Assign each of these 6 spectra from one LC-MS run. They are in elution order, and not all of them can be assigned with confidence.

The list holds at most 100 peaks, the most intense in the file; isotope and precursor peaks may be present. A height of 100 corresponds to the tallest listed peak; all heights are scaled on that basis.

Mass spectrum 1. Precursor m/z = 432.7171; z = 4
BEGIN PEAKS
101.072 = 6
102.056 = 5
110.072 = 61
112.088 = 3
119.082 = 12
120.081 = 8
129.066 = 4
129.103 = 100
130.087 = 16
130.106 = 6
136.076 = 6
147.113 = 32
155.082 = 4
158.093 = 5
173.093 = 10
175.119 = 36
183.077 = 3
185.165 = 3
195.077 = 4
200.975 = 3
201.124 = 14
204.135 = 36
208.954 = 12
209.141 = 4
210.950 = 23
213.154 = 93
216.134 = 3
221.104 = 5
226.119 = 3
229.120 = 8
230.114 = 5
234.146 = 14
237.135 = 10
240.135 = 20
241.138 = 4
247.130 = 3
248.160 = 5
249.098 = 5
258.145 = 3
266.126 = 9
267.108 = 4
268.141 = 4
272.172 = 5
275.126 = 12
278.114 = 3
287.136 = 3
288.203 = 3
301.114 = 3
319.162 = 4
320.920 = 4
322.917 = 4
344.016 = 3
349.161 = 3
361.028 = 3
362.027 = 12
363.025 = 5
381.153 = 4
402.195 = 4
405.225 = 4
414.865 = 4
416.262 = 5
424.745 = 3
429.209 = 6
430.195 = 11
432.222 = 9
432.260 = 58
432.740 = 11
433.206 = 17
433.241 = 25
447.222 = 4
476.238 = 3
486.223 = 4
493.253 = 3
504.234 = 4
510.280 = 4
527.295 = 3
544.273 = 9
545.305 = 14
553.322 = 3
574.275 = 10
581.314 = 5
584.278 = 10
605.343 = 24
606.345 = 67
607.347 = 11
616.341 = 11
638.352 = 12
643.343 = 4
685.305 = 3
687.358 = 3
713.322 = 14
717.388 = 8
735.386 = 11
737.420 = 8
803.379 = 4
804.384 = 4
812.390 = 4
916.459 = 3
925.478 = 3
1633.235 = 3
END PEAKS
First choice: TQHHVEALVEHQN[Deamidated]GK (99%)
Precursor mass error: +0.3 ppm
Precursor neutral mass: 1726.839 Da
Order not fixed by the main ion series: T1-Q2, V5-A7
What each peak is: 147.113 is y1, 204.135 is y2, 319.162 is y3, 447.222 is y4, 584.278 is y5, 713.322 is y6, 812.390 is y7, 925.478 is y8, 230.114 is b2, 504.234 is b4, 803.379 is b7, 402.195 is b7^2, 916.459 is b8, 129.103 is y1-H2O, 130.087 is y1-NH3, 429.209 is y4-H2O, 430.195 is y4-NH3, 349.161 is b3-H2O, 486.223 is b4-H2O, 476.238 is a4, 301.114 is internal-QN[Deamidated]G, 381.153 is internal-HQN[Deamidated], 101.072 is imm. Q, 102.056 is imm. E, 110.072 is imm. H, 130.106 is y1-H2O iso1, 804.384 is b7 iso1

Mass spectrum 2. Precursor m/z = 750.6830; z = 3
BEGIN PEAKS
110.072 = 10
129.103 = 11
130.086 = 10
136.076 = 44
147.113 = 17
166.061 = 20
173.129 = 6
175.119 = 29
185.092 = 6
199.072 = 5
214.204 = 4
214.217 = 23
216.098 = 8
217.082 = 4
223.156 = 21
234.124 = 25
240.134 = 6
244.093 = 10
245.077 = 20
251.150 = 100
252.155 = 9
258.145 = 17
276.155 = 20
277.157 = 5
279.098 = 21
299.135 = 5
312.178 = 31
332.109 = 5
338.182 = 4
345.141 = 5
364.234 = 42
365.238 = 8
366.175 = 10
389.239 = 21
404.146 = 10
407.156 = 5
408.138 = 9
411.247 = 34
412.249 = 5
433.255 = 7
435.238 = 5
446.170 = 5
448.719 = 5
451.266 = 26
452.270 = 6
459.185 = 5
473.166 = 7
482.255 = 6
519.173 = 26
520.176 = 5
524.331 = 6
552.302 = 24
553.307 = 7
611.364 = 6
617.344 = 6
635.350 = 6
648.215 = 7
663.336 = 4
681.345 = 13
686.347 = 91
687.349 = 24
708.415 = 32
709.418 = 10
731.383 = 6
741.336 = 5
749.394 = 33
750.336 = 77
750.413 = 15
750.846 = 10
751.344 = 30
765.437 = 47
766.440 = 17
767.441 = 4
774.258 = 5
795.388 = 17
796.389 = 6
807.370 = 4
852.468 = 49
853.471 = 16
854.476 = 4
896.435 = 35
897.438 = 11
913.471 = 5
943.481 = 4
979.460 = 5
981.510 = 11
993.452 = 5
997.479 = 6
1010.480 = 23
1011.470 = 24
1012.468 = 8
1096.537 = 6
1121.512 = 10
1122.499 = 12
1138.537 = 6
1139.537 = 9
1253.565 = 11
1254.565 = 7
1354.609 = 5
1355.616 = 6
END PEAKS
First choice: LHISPSNM[Oxidation]TN[Deamidated]QNTNEYLEK (40%); or LHISPSNM[Oxidation]TNQN[Deamidated]TNEYLEK (35%); or LHISPSNM[Oxidation]TNQ[Deamidated]NTNEYLEK (20%)
Precursor neutral mass: 2249.027 Da
What each peak is, assuming the first: 147.113 is y1, 276.155 is y2, 389.239 is y3, 552.302 is y4, 681.345 is y5, 795.388 is y6, 1010.480 is y8, 1138.537 is y9, 1253.565 is y10, 251.150 is b2, 364.234 is b3, 451.266 is b4, 635.350 is b6, 896.435 is b8, 448.719 is b8^2, 997.479 is b9, 1354.609 is b12, 129.103 is y1-H2O, 130.086 is y1-NH3, 258.145 is y2-H2O, 663.336 is y5-H2O, 993.452 is y8-NH3, 1121.512 is y9-NH3, 433.255 is b4-H2O, 617.344 is b6-H2O, 731.383 is b7-H2O, 979.460 is b9-H2O, 223.156 is a2, 185.092 is internal-SP, 199.072 is internal-TN[Deamidated]-H2O, 216.098 is internal-NT, 217.082 is internal-TN[Deamidated], 244.093 is internal-N[Deamidated]Q, 299.135 is internal-PSN, 338.182 is internal-HIS, 345.141 is internal-TN[Deamidated]Q, 407.156 is internal-NEY, 435.238 is internal-HISP, 446.170 is internal-PSNM[Oxidation], 459.185 is internal-TN[Deamidated]QN, 110.072 is imm. H, 136.076 is imm. Y, 252.155 is b2 iso1, 277.157 is y2 iso1, 365.238 is b3 iso1, 452.270 is b4 iso1, 553.307 is y4 iso1, 796.389 is y6 iso1, 897.438 is b8 iso1, 1254.565 is y10 iso1, 1355.616 is b12 iso1

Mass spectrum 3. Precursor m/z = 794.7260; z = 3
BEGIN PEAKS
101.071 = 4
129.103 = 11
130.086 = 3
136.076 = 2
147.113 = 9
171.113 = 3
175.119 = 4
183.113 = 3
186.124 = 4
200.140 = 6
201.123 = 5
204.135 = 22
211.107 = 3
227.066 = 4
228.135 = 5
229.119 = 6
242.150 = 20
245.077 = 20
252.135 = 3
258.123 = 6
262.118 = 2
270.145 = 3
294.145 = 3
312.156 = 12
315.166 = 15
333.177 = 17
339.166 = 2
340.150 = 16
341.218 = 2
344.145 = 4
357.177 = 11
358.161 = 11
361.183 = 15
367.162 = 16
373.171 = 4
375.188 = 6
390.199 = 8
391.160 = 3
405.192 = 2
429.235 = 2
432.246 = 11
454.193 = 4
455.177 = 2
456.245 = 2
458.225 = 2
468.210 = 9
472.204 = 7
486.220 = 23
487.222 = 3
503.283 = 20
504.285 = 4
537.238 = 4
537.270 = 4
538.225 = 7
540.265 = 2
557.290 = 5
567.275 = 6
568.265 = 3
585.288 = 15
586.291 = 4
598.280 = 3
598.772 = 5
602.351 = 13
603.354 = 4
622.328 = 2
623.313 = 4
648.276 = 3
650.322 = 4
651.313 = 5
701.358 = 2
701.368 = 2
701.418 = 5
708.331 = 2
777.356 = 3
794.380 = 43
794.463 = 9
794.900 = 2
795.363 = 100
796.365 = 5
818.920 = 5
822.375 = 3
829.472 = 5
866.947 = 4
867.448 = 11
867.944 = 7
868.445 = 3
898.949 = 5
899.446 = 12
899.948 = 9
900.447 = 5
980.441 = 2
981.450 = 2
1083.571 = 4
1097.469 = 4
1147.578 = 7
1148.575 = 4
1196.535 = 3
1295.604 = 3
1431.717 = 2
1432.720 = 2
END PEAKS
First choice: EDIQVPPGN[Deamidated]GNIGNM[Oxidation]QVVAVEGK (70%); or EDIQVPPGNGN[Deamidated]IGNM[Oxidation]QVVAVEGK (25%)
Precursor neutral mass: 2381.156 Da
What each peak is, assuming the first: 147.113 is y1, 204.135 is y2, 333.177 is y3, 432.246 is y4, 503.283 is y5, 602.351 is y6, 701.418 is y7, 829.472 is y8, 1147.578 is y11, 1431.717 is y14, 899.446 is y18^2, 245.077 is b2, 358.161 is b3, 486.220 is b4, 585.288 is b5, 129.103 is y1-H2O, 130.086 is y1-NH3, 186.124 is y2-H2O, 315.166 is y3-H2O, 537.270 is y10-NH3^2, 867.448 is y18-CH4SO^2, 227.066 is b2-H2O, 340.150 is b3-H2O, 468.210 is b4-H2O, 567.275 is b5-H2O, 568.265 is b5-NH3, 458.225 is a4, 557.290 is a5, 171.113 is internal-IG, 200.140 is internal-QV-CO, 201.123 is internal-DI-CO, 228.135 is internal-QV, 229.119 is internal-DI, 242.150 is internal-IQ, 252.135 is internal-PPG, 341.218 is internal-IQV, 357.177 is internal-DIQ, 367.162 is internal-PPGN[Deamidated], 456.245 is internal-DIQV, 538.225 is internal-PPGN[Deamidated]GN, 101.071 is imm. Q, 487.222 is b4 iso1, 504.285 is y5 iso1, 586.291 is b5 iso1, 603.354 is y6 iso1, 867.944 is y18-CH4SO^2 iso1, 868.445 is y18-CH4SO^2 iso2, 899.948 is y18^2 iso1, 900.447 is y18^2 iso2, 1148.575 is y11 iso1, 1432.720 is y14 iso1

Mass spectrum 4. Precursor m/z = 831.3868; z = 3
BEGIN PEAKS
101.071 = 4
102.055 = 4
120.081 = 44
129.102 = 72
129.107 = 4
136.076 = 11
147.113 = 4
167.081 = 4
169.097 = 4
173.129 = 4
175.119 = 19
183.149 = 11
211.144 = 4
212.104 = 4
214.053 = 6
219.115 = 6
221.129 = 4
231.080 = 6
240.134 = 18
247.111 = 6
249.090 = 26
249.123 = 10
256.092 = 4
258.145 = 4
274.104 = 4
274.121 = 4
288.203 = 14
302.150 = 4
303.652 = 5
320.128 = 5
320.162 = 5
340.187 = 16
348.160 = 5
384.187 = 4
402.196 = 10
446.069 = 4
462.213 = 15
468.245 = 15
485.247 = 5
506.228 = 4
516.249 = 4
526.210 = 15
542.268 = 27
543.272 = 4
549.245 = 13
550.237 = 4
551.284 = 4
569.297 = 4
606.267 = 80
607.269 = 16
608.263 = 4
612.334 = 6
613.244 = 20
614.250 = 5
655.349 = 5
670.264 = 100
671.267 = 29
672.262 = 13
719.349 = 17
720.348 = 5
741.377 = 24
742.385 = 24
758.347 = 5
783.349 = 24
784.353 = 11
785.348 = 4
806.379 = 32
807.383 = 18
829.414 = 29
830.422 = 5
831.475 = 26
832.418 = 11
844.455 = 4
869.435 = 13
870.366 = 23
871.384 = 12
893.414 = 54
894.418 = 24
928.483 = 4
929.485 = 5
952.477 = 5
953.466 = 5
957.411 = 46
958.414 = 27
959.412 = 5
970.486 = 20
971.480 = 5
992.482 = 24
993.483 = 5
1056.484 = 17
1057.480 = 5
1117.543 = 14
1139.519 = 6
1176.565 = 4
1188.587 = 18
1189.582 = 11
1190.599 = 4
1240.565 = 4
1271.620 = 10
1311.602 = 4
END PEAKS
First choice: GSEKPLEQTFATM[Oxidation]VSSLGSGMM[Dioxidation]R (45%); or GSEKPLEQTFATM[Oxidation]VSSLGSGM[Dioxidation]MR (40%)
Precursor neutral mass: 2491.139 Da
What each peak is, assuming the first: 175.119 is y1, 526.210 is y4, 613.244 is y5, 670.264 is y6, 783.349 is y7, 957.411 is y9, 1056.484 is y10, 274.104 is b3, 402.196 is b4, 612.334 is b6, 741.377 is b7, 869.435 is b8, 970.486 is b9, 1117.543 is b10, 1188.587 is b11, 1139.519 is y11-CH4SO, 1240.565 is y12-CH4SO, 1311.602 is y13-CH4SO, 256.092 is b3-H2O, 384.187 is b4-H2O, 952.477 is b9-H2O, 953.466 is b9-NH3, 1271.620 is b12-H2O, 240.134 is internal-SLG-H2O, 258.145 is internal-SLG, 302.150 is internal-TFA-H2O, 320.128 is internal-ATM[Oxidation], 320.162 is internal-TFA, 340.187 is internal-PLE, 348.160 is internal-TM[Oxidation]V, 468.245 is internal-PLEQ, 506.228 is internal-EQTF, 569.297 is internal-PLEQT, 101.071 is imm. Q, 102.055 is imm. E, 120.081 is imm. F, 614.250 is y5 iso1, 671.267 is y6 iso1, 742.385 is b7 iso1, 784.353 is y7 iso1, 958.414 is y9 iso1, 959.412 is y9 iso2, 1057.480 is y10 iso1, 1189.582 is b11 iso1

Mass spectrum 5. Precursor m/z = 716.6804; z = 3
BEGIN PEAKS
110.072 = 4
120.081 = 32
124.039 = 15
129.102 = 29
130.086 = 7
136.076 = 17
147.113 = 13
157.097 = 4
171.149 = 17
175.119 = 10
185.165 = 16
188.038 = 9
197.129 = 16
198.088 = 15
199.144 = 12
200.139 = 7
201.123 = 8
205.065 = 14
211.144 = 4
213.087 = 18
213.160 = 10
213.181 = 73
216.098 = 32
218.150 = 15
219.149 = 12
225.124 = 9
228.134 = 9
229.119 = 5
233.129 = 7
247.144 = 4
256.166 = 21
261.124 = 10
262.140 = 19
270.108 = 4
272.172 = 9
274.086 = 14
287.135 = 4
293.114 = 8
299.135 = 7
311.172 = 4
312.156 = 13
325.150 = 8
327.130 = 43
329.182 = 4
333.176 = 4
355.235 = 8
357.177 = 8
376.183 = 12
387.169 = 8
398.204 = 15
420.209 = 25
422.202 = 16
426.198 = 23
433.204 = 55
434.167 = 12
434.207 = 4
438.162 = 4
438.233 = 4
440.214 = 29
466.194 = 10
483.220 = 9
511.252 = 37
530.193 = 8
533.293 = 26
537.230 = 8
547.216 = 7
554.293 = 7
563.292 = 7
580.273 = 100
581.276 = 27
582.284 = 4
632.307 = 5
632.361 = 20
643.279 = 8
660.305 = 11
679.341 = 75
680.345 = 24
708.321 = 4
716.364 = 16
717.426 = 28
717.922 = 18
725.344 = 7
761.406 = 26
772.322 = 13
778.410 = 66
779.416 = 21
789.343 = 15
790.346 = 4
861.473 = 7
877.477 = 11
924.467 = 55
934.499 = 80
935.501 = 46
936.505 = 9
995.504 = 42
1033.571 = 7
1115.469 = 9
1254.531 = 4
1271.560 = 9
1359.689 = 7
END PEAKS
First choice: unknown
Precursor neutral mass: 2147.019 Da

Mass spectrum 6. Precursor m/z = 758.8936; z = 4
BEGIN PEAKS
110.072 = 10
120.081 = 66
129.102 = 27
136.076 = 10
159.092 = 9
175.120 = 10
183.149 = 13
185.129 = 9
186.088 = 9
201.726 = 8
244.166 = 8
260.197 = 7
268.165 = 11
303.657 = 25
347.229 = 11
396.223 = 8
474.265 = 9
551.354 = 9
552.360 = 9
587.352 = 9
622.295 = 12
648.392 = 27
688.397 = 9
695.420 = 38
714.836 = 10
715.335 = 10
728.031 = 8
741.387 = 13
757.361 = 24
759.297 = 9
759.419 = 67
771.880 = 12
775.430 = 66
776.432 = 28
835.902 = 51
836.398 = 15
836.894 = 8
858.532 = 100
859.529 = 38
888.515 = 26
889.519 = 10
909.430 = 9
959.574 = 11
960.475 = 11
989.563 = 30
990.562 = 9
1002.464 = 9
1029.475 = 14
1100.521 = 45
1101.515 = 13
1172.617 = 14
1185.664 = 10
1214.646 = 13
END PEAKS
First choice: DRQILDW[Dioxidation]HFANLEFANATPLSTLSLK (40%); or none of these (60%)
Precursor neutral mass: 3031.545 Da
What each peak is: 260.197 is y2, 347.229 is y3, 648.392 is y6, 858.532 is y8, 959.574 is y9, 741.387 is b6, 622.295 is b9^2, 714.836 is b11^2, 835.902 is b13^2, 909.430 is b14^2, 129.102 is y1-H2O, 186.088 is internal-AN, 110.072 is imm. H, 120.081 is imm. F, 159.092 is imm. W, 715.335 is b11^2 iso1, 836.398 is b13^2 iso1, 836.894 is b13^2 iso2, 859.529 is y8 iso1

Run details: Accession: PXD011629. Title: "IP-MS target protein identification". Recorded for this sample: material: SDS-PAGE gel band of immunoprecipitate; treatment: immunoprecipitation with monoclonal antibody; extract: antibody pull-down, in-gel digest. The digest was prepared with trypsin. Fragment ions were generated by HCD.